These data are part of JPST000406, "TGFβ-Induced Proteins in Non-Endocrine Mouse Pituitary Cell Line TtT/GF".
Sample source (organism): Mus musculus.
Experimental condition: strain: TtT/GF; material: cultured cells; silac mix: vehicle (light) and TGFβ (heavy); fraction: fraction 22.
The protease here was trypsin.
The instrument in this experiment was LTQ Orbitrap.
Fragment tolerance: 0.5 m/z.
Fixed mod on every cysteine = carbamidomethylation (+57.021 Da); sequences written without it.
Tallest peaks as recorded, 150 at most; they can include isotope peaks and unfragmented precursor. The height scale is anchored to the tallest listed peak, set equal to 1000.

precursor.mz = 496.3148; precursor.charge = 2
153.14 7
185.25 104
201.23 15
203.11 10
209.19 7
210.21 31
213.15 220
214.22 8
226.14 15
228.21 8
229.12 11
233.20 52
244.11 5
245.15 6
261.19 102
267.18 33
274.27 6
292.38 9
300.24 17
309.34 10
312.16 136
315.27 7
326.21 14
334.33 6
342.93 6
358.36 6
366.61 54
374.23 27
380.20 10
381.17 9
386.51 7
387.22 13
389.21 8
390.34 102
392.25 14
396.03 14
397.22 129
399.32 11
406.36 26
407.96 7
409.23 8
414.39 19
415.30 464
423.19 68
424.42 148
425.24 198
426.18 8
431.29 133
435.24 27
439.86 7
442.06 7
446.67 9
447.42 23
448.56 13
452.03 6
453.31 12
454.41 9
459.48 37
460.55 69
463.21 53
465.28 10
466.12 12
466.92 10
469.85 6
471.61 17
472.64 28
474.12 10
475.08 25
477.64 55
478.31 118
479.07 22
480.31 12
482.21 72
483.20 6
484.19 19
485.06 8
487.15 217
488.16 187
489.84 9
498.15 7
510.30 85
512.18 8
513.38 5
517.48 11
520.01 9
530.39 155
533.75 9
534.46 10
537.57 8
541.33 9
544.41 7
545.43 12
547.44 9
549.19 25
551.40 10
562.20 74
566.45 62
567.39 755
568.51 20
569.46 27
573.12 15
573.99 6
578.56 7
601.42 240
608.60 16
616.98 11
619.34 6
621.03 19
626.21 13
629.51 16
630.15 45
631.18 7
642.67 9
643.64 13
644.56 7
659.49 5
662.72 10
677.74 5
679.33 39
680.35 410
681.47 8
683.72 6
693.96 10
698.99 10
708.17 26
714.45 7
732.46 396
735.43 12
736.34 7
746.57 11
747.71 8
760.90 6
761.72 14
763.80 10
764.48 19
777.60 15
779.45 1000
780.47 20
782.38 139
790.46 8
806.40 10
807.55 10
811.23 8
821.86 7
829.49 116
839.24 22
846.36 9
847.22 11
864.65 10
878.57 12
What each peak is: y_2 +GK[Label:13C(6)] 210.21, y_5 +GGV 423.19, y_6 +S 510.30, y_7 +G 567.39, y_8 +L 680.35, y_9 +V 779.45, y_9^2 390.34, b_2 +LV 213.15, b_3 +V 312.16, b_4 +L 425.24, b_5 +G 482.21, b_6 +S 569.46, b_9 +GGV 782.38, y_7-18 549.19, a_2 185.25, a_4 397.22, precursor-18^2 487.15, b_4+i 426.18, b_5+i 483.20, y_7+i 568.51, y_8+i 681.47, y_9+i 780.47
Potential peptides:
1. LVVLGSGGVGK[Label:13C(6)] - more likely than not
2. LVVIGSGGVGK[Label:13C(6)] - less likely
Measured neutral mass: 990.615 Da